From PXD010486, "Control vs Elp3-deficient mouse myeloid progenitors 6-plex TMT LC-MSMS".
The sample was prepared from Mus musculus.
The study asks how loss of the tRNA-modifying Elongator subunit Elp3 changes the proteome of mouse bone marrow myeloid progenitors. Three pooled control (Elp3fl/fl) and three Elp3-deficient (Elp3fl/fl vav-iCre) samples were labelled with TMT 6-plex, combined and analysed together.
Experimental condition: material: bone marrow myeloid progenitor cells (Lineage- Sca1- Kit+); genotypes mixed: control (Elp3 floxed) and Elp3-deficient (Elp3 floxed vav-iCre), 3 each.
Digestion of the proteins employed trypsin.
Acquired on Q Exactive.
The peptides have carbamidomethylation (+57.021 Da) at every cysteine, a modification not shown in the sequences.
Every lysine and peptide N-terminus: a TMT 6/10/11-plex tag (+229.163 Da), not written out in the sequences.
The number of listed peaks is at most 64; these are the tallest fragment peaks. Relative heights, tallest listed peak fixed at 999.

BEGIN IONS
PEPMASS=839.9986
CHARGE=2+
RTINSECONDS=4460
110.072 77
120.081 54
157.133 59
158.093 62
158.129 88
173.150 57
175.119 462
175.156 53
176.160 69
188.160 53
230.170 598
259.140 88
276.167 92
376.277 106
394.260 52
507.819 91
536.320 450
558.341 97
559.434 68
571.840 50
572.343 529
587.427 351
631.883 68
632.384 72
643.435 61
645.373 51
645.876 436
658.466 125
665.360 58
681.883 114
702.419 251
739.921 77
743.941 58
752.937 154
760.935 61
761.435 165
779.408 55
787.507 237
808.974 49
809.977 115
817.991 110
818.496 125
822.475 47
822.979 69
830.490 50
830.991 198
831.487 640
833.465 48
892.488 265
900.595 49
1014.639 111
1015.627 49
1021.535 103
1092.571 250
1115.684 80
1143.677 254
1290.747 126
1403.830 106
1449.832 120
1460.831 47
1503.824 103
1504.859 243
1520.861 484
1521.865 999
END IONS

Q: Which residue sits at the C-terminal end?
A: Arginine (R)

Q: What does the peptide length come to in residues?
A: The peptide has 10 residues.

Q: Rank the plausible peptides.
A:
- KAELNEFLTR (0.99)

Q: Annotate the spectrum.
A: 120.081: imm(F), 158.093: y1-NH3+, 175.119: y1+, 230.170: whole tag, 259.140: y2-NH3+, 276.167: y2+, 507.819: b5++, 536.320: y4+, 559.434: a1+, 572.343: b6++, 587.427: b1+, 645.876: b7++, 658.466: b2+, 665.360: y5+, 702.419: b8++, 743.941: b9-H2O++, 752.937: b9++, 779.408: y6+, 787.507: b3+, 830.991: prec-H2O++, 831.487: prec-NH3++, 892.488: y7+, 900.595: b4+, 1014.639: b5+, 1021.535: y8+, 1092.571: y9+, 1115.684: a6+, 1143.677: b6+, 1290.747: b7+, 1403.830: b8+

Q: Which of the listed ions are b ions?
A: b1, b2, b3, b4, b5, b6, b7, b8 and b9.